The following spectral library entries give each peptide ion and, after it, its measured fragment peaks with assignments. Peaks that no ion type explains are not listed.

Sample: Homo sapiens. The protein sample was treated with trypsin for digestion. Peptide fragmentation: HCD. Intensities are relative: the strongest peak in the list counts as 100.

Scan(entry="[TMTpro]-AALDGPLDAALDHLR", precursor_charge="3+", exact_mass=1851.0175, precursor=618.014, mass_to_charge=[110.071, 155.081, 175.119, 229.118, 288.203, 300.155, 305.216, 326.171, 376.253, 383.193, 425.262, 447.290, 540.288, 560.373, 647.407, 653.371, 675.400, 724.409, 732.421, 795.446, 893.451, 910.473, 1023.556], intensity=[8.2, 8.0, 19.5, 6.0, 6.4, 6.4, 15.6, 13.1, 26.2, 6.9, 44.8, 47.7, 14.1, 30.1, 11.4, 19.5, 33.5, 28.3, 100.0, 35.1, 5.8, 45.8, 14.1], assignment=["immonium H", "int GP", "y1", "int LD", "y2", "int ALD", "cleaved tag", "int PLD", "b1", "int LDGP", "y3", "b2", "y4", "b3", "a4", "y5", "b4", "y6", "b5", "y7", "y8-NH3", "y8", "y9"])
Conf.: confident

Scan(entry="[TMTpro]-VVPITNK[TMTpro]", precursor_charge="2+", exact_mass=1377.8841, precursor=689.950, mass_to_charge=[305.215, 376.289, 404.284, 451.321, 475.357, 503.352, 565.363, 666.411, 685.494, 713.488, 779.495, 858.537, 859.524, 876.547, 975.617], intensity=[30.0, 30.0, 100.0, 19.3, 10.7, 73.8, 16.7, 36.4, 5.0, 11.8, 5.3, 5.1, 6.4, 83.0, 18.8], assignment=["cleaved tag", "a1", "b1", "y1", "a2", "b2", "y2", "y3", "a4", "b4", "y4", "y5-H2O", "y5-NH3", "y5", "y6"])
Conf.: confident